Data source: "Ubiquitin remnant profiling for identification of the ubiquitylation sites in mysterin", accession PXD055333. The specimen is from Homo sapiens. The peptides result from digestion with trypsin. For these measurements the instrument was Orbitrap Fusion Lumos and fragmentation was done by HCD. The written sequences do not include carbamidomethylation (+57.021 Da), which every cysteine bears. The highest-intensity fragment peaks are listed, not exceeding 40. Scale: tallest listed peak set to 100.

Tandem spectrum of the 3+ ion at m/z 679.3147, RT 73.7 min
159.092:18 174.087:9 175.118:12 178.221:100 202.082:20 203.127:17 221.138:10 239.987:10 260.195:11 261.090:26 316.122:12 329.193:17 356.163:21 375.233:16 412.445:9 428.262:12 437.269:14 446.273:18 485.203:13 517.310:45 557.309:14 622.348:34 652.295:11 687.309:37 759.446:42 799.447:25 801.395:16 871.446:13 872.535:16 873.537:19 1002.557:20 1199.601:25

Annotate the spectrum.
159.092,immonium W
174.087,a2
175.118,y1
202.082,b2
316.122,b3
329.193,y3
428.262,y4
557.309,y5
799.447,y6
1199.601,y10

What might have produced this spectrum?
NSNMGFWDDAVK(+114.04)EVGPR
Posterior probability: 0.99
Could also be: none in contention